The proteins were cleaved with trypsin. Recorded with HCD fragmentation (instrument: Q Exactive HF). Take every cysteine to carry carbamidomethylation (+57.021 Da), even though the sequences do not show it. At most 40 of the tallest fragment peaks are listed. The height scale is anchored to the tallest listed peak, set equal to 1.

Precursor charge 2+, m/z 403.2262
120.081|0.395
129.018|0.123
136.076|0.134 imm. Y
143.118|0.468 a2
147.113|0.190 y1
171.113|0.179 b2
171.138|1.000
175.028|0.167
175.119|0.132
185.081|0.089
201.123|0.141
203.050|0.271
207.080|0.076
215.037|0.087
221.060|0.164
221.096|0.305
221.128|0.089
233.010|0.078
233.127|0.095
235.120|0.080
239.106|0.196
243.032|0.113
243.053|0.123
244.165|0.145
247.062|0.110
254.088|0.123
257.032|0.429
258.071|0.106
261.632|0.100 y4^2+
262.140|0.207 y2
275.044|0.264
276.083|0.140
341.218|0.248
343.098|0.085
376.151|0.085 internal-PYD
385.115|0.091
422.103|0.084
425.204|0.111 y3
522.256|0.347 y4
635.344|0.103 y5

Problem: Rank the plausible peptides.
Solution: GLLPYDK
Certainty: 0.98
Alternatives: none in contention

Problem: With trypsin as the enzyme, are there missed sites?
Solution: None were missed.